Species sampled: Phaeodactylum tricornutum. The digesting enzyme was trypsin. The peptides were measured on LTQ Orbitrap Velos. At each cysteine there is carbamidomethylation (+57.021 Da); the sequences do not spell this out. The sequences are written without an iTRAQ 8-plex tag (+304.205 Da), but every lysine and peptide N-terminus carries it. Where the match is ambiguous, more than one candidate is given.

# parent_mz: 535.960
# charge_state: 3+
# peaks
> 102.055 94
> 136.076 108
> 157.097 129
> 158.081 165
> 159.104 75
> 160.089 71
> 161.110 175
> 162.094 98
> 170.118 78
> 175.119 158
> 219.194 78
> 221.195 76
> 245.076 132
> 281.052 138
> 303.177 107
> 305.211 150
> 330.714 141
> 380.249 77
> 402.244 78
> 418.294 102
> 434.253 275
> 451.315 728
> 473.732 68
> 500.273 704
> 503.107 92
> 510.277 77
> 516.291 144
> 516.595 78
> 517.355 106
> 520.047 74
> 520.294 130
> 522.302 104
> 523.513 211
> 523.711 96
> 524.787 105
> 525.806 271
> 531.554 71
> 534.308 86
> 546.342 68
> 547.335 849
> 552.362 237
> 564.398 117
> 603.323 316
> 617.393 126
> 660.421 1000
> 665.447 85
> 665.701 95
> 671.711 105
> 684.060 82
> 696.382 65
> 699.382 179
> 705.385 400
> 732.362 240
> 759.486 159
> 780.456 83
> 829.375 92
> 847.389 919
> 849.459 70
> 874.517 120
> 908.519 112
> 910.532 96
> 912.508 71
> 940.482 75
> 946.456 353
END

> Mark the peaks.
{"y1": 175.119, "y2": 303.177, "y3": 402.244, "y4": 516.291, "y5": 603.323, "y6": 732.362, "y7": 847.389, "y8": 946.456, "y8 2+": 473.732, "b1": 434.253, "b2": 547.335, "b3": 660.421, "b4": 759.486, "b5": 874.517, "y7-H2O": 829.375, "internal DE": 245.076, "Imm-E": 102.055, "tag ion": 305.211}

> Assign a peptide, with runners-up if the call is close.
1. EILVDESNVQR 99%

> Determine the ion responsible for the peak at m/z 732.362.
That's y6 at m/z 732.362, in other words the last 6 residues (ESNVQR), charge 1+.

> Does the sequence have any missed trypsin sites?
Missed sites: 0.